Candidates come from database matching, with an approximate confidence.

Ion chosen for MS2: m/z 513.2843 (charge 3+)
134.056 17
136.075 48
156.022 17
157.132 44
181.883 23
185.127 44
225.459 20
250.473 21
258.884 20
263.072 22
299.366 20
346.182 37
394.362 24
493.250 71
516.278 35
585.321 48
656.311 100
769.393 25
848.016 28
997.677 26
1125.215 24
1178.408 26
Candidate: AIIATDLALYFGNR 90%
Mods: none; Monoisotopic mass: 1536.8300 Da; Share of listed intensity explained: 56%; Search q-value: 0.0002; Precursor neutral mass: 1536.831 Da; Stretches of unproven order: A1-I2, I3-D6, L7-A8, G12-R14
Marked peaks:
immonium Y 136.08
a(2) 157.13
b(2) 185.13
y(3) 346.18
y(4) 493.25
b(6) 585.32
y(5) 656.31
y(6) 769.39

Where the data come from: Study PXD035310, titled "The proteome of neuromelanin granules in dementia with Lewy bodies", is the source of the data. organism=Homo sapiens. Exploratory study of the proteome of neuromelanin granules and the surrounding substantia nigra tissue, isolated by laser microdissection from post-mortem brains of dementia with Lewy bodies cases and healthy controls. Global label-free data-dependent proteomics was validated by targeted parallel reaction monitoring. Proteolysis was carried out with trypsin. Recorded with HCD fragmentation (instrument: Orbitrap Fusion Lumos).